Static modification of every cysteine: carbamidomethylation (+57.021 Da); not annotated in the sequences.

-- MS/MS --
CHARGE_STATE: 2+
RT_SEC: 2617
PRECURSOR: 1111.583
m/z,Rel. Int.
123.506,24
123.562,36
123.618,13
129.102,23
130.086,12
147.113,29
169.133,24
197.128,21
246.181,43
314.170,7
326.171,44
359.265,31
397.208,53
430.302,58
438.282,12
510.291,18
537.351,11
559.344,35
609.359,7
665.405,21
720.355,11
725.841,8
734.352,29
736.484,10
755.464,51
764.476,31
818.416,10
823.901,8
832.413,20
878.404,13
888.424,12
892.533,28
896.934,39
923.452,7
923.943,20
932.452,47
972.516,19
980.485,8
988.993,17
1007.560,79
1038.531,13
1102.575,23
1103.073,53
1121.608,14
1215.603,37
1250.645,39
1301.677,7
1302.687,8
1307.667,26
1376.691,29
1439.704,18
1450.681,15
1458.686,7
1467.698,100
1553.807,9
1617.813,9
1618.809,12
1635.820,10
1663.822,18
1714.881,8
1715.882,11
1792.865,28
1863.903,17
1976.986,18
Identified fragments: {"147.113": "y1", "246.181": "y2", "359.265": "y3", "430.302": "y4", "559.344": "y5", "755.464": "y7", "972.516": "y9", "1215.603": "y11", "1458.686": "y13", "438.282": "b4", "537.351": "b5", "665.405": "b6", "764.476": "b7", "892.533": "b8", "1007.560": "b9", "1121.608": "b10", "1250.645": "b11", "1307.667": "b12", "1467.698": "b13", "734.352": "b13++", "1663.822": "b15", "832.413": "b15++", "1792.865": "b16", "896.934": "b16++", "1863.903": "b17", "932.452": "b17++", "1976.986": "b18", "988.993": "b18++", "1038.531": "b19++", "129.102": "y1-H2O", "130.086": "y1-NH3", "1450.681": "b13-NH3", "725.841": "b13-NH3++", "823.901": "b15-NH3++", "888.424": "b16-NH3++", "923.452": "b17-H2O++", "923.943": "b17-NH3++", "980.485": "b18-NH3++", "736.484": "a7", "1439.704": "a13", "1635.820": "a15", "1102.575": "precursor-H2O++", "1103.073": "precursor-NH3++", "169.133": "int(PV-CO)", "197.128": "int(PV)", "314.170": "int(EAL)", "326.171": "int(PVE)", "397.208": "int(PVEA)", "510.291": "int(PVEAL)", "609.359": "int(PVEALV)"}
Suggested sequence: APLRVQVQDNEGCPVEALVK [99%]
Mods: only the fixed ones
Theoretical neutral mass: 2221.1525 Da
Matched intensity: 87%
Cleavages seen: 15 of 19
Source protein: Filamin-A (FLNA, P21333)

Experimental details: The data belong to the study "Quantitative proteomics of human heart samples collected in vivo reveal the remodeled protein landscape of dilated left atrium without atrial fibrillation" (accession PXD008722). Organism: Homo sapiens. Sample conditions: material: right atrium biopsy; clinical group: mitral valve regurgitation; fraction: 12. The protease used was trypsin. Spectra from Q Exactive, fragmentation method HCD.